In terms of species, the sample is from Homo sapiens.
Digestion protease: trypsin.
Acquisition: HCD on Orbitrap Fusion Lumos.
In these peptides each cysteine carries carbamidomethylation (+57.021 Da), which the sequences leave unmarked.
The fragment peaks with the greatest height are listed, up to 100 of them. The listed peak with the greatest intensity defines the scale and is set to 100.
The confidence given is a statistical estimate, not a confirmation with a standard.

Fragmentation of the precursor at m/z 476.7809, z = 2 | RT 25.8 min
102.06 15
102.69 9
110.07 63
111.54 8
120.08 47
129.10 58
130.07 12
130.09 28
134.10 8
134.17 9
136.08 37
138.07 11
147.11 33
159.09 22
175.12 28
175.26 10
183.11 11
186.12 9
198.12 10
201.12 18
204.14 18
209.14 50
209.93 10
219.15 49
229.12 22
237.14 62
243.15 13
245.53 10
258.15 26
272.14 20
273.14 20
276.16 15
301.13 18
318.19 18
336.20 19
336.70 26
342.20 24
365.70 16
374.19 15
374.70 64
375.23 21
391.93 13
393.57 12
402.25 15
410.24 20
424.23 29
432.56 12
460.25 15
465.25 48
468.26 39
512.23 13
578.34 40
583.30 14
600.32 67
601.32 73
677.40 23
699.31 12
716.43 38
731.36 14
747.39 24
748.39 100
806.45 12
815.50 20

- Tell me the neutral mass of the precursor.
  951.547 Da, obtained as 2 × (m/z − 1.00728).

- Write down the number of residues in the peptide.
  Number of residues: 8.

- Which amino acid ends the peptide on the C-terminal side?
  Lysine (K)

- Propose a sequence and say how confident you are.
  HVVQ(+0.98)IVEK, probability 98%

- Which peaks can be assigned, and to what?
    102.06 immonium E
  110.07 immonium H
  129.10 y1-H2O
  130.09 y1-NH3
  147.11 y1
  209.14 a2
  237.14 b2
  258.15 y2-H2O
  276.16 y2
  318.19 b3-H2O
  336.20 b3
  342.20 int VQ(+0.98)I
  375.23 y3
  465.25 b4
  468.26 parent-NH3^2+
  578.34 b5
  600.32 y5-NH3
  677.40 b6
  716.43 y6
  806.45 b7
  815.50 y7

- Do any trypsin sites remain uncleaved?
  No site was missed.

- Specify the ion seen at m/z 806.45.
  It is b7 at m/z 806.45: the first 7 residues (HVVQIVE), charge 1+.

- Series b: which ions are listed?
  b2, b3, b4, b5, b6 and b7.

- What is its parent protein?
  SR-related and CTD-associated factor 4 (SCAF4, O95104), residues 42 to 49.